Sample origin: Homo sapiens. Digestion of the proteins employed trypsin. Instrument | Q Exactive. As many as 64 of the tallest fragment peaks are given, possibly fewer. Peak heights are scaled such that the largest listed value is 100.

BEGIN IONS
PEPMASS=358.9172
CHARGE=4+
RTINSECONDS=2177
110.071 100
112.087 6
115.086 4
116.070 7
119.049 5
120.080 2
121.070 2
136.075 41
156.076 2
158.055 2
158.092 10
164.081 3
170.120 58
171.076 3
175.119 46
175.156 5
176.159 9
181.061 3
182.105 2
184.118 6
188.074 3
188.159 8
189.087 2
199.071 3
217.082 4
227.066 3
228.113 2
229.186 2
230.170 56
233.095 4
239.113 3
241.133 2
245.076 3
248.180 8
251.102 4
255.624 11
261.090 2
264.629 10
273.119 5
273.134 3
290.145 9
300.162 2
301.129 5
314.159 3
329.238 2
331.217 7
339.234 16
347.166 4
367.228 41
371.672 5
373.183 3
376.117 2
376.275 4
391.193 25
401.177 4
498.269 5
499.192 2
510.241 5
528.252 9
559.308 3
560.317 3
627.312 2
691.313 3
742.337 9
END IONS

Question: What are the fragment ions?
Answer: 175.119 = y1 +R; 290.145 = y2 +D; 391.193 = y3 +T; 528.252 = y4 +H; 264.629 = y4^2+; 691.313 = y5 +Y; 367.228 = b1 +(+229.16)-H; 184.118 = b1^2+; 498.269 = b2 +M; 627.312 = b3 +E; 314.159 = b3^2+; 742.337 = b4 +D; 371.672 = b4^2+; 158.092 = y1-NH3; 273.119 = y2-NH3; 373.183 = y3-H2O; 510.241 = y4-H2O; 255.624 = y4-H2O^2+; 339.234 = a1; 189.087 = int. TD-CO; 199.071 = int. TD-H2O; 217.082 = int. TD; 227.066 = int. ED-H2O; 233.095 = int. ME-CO; 239.113 = int. HT; 245.076 = int. ED; 261.090 = int. ME; 273.134 = int. YH-CO; 301.129 = int. YH; 376.117 = int. MED; 110.071 = H immonium; 112.087 = R-NH3 immonium; 136.075 = Y immonium; 230.170 = intact tag

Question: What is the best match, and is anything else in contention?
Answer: (+229.16)-HMEDYHTDR
Confidence in the match: high